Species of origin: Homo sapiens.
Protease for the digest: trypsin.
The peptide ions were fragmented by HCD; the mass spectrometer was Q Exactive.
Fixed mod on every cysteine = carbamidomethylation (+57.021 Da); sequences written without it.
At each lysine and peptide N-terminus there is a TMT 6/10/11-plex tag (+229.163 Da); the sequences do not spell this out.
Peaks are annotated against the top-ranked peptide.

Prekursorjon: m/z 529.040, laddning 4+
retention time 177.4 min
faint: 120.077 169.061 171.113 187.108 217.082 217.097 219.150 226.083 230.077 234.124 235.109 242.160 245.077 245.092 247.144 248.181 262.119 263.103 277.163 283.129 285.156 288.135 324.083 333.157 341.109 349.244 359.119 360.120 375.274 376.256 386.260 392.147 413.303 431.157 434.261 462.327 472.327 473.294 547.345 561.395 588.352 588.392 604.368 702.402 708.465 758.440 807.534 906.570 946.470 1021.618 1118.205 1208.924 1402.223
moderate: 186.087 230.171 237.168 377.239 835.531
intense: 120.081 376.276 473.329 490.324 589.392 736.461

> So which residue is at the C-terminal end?
That is lysine (K).

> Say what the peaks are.
120.081 F immonium; 171.113 internal-VA; 186.087 internal-AN; 217.082 internal-DE-CO; 219.150 internal-VF-CO; 230.077 internal-ND; 230.171 tag ion; 234.124 internal-NF-CO; 235.109 internal-FD-CO; 237.168 y2++; 245.077 internal-DE; 247.144 internal-VF; 262.119 internal-NF; 263.103 internal-FD; 285.156 internal-VAN; 333.157 internal-ANF; 341.109 internal-DEN-H2O; 349.244 a1; 359.119 internal-DEN; 376.276 y1; 377.239 b1; 392.147 internal-FDE; 462.327 a2; 473.329 y2; 490.324 b2; 561.395 a3; 588.352 y3; 589.392 b3; 702.402 y4; 708.465 a4; 736.461 b4; 807.534 a5; 835.531 b5; 906.570 b6; 946.470 y6

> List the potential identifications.
* FLVFVANFDENDPK (0.99)

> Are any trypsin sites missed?
Missed sites: 0.

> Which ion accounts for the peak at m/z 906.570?
m/z 906.570 is b6: the first 6 residues (FLVFVA), charge 1+.